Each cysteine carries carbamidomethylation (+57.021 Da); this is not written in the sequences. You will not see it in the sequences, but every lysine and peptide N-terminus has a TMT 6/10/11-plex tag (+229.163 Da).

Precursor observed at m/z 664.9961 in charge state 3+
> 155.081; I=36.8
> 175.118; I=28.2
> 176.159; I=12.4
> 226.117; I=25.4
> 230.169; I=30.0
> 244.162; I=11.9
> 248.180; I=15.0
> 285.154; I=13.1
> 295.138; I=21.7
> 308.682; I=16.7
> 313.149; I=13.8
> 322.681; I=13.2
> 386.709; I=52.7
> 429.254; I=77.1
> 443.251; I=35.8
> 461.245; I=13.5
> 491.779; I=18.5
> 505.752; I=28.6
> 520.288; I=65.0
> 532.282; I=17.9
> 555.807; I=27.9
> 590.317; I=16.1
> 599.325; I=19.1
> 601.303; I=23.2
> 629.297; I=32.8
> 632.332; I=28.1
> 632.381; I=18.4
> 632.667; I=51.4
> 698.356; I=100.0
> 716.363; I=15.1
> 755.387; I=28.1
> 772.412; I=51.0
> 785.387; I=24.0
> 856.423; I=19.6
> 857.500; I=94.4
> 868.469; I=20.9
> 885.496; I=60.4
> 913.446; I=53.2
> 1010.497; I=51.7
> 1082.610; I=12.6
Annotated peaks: 175.12 [y1+ +R], 461.25 [y4+ +TNA], 532.28 [y5+ +A], 322.68 [b3++ +REE], 772.41 [b5+ +AG], 386.71 [b5++], 885.50 [b6+ +L], 443.25 [b6++], 491.78 [b7++ +P], 520.29 [b8++ +G], 555.81 [b9++ +A], 599.33 [b10++ +S], 601.30 [y6-H3PO4+], 785.39 [y8-H3PO4+], 856.42 [y9-H3PO4+], 913.45 [y10-H3PO4+], 1010.50 [y11-H3PO4+], 505.75 [y11-H3PO4++], 755.39 [b5-NH3+], 868.47 [b6-NH3+], 590.32 [b10-H2O++], 857.50 [a6+], 632.33 [parent-H3PO4+++], 155.08 [PG internal], 226.12 [PGA internal], 313.15 [PGAS internal], 230.17 [tag ion], 632.67 [parent-H3PO4+++ isotope]
Possible sequences: {"REEAGLPGASPS(+79.97)ATNAR": "65%", "REEAGLPGAS(+79.97)PSATNAR": "30%"}
These differ only in where the modification sits.
Protein match: Fibrocystin-L (CHLRE_07g340450v5, A0A2K3DKH4)
Protein positions: 4422-4438
Observed mass: 1991.966 Da

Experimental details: Organism of origin: Chlamydomonas reinhardtii. The sample: method: TMT 6-plex, Q Exactive Plus. The protease here was trypsin. Fragmentation was done with HCD.